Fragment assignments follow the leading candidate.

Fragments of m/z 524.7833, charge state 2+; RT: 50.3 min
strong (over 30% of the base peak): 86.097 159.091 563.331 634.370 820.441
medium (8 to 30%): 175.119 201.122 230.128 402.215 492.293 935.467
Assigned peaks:
y1	175.12
y4	492.29
y5	563.33
y6	634.37
y7	820.44
y8	935.47
y7-NH3^2	402.22
a2	201.12
immonium L/I	86.10
immonium W	159.09
Top hit: LDWAAAFVR
Probability: 99%
Not ruled out: none found
PTMs: none
Calculated mass: 1047.5502 Da
Precursor mass error: +1.8 ppm
Intensity explained: 97%
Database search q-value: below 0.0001
Taxon: Amycolatopsis mediterranei

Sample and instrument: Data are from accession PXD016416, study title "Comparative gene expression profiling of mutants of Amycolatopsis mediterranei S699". Sampled organism(s): Amycolatopsis mediterranei S699. Conditions of this sample: material: cells. Digestion: trypsin. Mass spectrometer used: Q Exactive.